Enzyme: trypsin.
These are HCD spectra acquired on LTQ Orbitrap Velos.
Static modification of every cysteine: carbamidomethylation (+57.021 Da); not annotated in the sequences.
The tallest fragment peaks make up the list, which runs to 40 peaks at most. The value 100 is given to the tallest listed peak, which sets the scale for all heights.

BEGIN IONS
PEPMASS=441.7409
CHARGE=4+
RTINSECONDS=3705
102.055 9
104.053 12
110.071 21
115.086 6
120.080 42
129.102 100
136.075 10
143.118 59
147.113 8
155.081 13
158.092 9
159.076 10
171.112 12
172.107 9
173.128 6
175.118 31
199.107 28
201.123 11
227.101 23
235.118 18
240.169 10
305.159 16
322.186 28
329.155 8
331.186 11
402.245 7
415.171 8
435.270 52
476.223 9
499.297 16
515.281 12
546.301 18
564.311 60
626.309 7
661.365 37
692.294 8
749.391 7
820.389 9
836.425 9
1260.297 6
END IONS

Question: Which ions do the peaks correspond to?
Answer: 564.311 y4; 143.118 a2; 435.270 y3; 120.080 imm F; 661.365 y5; 175.118 y1; 322.186 y2; 199.107 internal EP-CO; 227.101 internal EP; 110.071 imm H; 546.301 y4-H2O; 235.118 internal PH; 305.159 y2-NH3; 155.081 internal PG; 171.112 b2; 515.281 b5; 331.186 y5²⁺; 836.425 b8; 102.055 imm E; 476.223 internal PHSPG; 158.092 y1-NH3; 749.391 b7

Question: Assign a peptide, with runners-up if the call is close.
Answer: GIKSEPHSPGIPEIFR
Certainty: almost certain
Lower-ranked matches: none found

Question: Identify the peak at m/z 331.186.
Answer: What appears at m/z 331.186 is y5²⁺, namely the last 5 residues (PEIFR), charge 2+.

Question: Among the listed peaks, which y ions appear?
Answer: y1, y2, y3, y4 and y5.

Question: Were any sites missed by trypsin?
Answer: Missed cleavages: 1; C-terminal to K3.